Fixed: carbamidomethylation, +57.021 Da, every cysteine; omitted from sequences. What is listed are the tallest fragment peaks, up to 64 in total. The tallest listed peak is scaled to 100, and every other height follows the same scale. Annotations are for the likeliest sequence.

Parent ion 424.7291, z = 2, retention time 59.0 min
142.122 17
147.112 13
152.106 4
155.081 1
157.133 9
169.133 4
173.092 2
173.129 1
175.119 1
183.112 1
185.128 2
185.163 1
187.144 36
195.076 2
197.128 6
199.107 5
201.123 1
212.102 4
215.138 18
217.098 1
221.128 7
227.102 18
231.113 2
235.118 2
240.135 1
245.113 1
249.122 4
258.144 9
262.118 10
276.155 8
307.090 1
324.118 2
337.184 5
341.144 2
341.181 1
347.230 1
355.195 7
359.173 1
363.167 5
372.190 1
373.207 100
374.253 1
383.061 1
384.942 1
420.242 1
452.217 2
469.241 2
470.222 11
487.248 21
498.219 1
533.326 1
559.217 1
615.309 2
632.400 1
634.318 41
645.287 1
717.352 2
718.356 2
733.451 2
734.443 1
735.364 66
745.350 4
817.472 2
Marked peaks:
147.112  y1
276.155  y2
373.207  y3
487.248  y4
634.318  y5
735.364  y6
215.138  b2
258.144  y2-18
355.195  y3-18
469.241  y4-18
470.222  y4-17
717.352  y6-18
197.128  b2-18
187.144  a2
199.107  int(PE-28)
212.102  int(NP)
221.128  int(TF-28)
227.102  int(PE)
231.113  int(TF-18)
249.122  int(TF)
262.118  int(FN)
341.144  int(NPE)
363.167  int(TFN)
Peptide: ITFNPEK
Reliability: high, 99%
Could also be: nothing close
Modified residues: none | Formula: C39H61N9O12 | Cleavages seen: 6 of 6 | Taxon: Bdellovibrio bacteriovorus | Measured neutral mass: 847.444 Da | Order taken from the database: none

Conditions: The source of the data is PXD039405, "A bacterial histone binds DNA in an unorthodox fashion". The sample: organism: Bdellovibrio bacteriovorus; material: cells; extract: whole cell extract; method: Q Exactive, HCD, 120 min gradient. Enzymatic digestion was performed using trypsin. MS2 fragmentation method: HCD.